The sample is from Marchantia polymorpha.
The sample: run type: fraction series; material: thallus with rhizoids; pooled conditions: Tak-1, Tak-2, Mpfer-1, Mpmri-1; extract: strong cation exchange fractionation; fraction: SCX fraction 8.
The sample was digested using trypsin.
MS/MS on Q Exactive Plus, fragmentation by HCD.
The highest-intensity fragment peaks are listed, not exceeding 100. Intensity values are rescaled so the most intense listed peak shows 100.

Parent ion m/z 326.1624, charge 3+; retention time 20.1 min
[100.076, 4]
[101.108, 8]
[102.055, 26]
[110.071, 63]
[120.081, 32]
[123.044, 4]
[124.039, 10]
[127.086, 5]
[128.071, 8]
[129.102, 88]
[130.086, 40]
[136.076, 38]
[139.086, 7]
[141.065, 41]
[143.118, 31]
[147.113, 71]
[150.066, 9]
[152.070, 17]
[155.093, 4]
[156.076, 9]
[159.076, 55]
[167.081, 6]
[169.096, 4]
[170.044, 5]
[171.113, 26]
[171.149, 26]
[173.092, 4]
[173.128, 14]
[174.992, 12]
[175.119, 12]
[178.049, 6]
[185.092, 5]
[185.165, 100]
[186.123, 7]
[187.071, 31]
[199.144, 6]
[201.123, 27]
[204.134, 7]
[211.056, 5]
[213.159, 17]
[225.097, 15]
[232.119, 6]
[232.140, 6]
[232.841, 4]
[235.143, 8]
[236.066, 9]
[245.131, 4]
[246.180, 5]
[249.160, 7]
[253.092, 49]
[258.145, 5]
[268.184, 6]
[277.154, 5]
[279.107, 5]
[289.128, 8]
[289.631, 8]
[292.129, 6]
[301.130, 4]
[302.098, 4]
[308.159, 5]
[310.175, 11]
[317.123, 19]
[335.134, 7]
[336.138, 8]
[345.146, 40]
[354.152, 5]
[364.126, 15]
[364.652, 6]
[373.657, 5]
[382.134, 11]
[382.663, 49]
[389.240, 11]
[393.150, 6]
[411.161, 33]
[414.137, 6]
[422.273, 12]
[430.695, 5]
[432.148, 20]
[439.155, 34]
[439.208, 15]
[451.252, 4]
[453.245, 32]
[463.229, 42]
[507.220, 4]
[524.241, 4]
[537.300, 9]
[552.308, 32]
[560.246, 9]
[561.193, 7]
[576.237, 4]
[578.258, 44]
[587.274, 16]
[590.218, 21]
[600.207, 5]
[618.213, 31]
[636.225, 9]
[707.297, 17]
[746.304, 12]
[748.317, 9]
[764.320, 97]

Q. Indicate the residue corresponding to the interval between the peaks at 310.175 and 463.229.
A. The difference is 153.054, which corresponds to histidine (H) with oxidation, residue mass 153.054.

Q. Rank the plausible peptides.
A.
  VLGEDH(ox)YK (prob. 90%)

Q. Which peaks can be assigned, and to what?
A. 185.165 a2, 764.320 y6, 129.102 y1-H2O, 147.113 y1, 110.071 immonium H, 382.663 y6^2, 578.258 y4, 463.229 y3, 130.086 y1-NH3, 345.146 y5-H2O^2, 136.076 immonium Y, 102.055 immonium E, 432.148 DH(ox)Y internal, 707.297 y5, 213.159 b2, 439.208 y7^2, 746.304 y6-H2O, 310.175 y2, 560.246 y4-H2O, 101.108 immonium K, 289.631 y4^2, 561.193 EDH(ox)Y internal, 232.119 y3^2, 373.657 y6-H2O^2, 354.152 y5^2, 430.695 y7-NH3^2, 302.098 GED internal

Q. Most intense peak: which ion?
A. What appears at m/z 185.165 is a2, namely the first 2 residues (VL), charge 1+, minus CO.

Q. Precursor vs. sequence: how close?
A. m/z calculated: 326.1627. Resulting error: -0.8 ppm.

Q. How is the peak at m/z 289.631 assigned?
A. The signal at m/z 289.631 corresponds to y4^2, namely the last 4 residues (DHYK), charge 2+.

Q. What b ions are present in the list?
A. b2.